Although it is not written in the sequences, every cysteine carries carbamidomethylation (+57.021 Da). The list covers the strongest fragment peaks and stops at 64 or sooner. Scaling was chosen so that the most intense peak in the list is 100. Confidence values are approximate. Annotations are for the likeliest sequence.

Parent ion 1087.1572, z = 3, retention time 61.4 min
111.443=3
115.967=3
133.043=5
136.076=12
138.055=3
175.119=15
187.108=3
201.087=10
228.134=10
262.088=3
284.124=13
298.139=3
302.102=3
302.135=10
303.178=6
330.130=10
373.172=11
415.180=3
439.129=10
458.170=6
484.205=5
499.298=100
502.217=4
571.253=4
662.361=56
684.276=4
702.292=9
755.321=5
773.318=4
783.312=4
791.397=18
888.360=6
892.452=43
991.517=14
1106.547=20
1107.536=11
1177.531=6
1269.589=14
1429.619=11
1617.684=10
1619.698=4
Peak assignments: y1 (175.119), y2 (303.178), y4 (499.298), y5 (662.361), y6 (791.397), y7 (892.452), y8 (991.517), y9 (1106.547), y10 (1269.589), y11 (1429.619), b3 (302.135), b4 (373.172), b5 (502.217), b7 (702.292), b8 (773.318), b9 (888.360), y20-H2O++ (1177.531), b3-H2O (284.124), b5-H2O (484.205), b7-H2O (684.276), b8-H2O (755.321), internal SV (187.108), internal AE (201.087), internal IN (228.134), internal TC (262.088), internal AEE (330.130), internal ADLD (415.180), internal CYD (439.129), immonium C(cam) (133.043), immonium Y (136.076)
Sequences that fit: {"DSVAEEAADLDGEINLSTCYDVTEYPVQR": "almost certain"}
Modified residues: only the fixed ones; Theoretical neutral mass: 3258.4510 Da; Mass error: -0.4 ppm; Intensity explained: 89%; Order not shown by the fragments: D1-V3, E6-A7, L10-T18, P26-V27

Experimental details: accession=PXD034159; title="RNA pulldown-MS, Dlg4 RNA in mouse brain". The sample is from Mus musculus. The digesting enzyme was trypsin. Analysis was carried out on Q Exactive HF.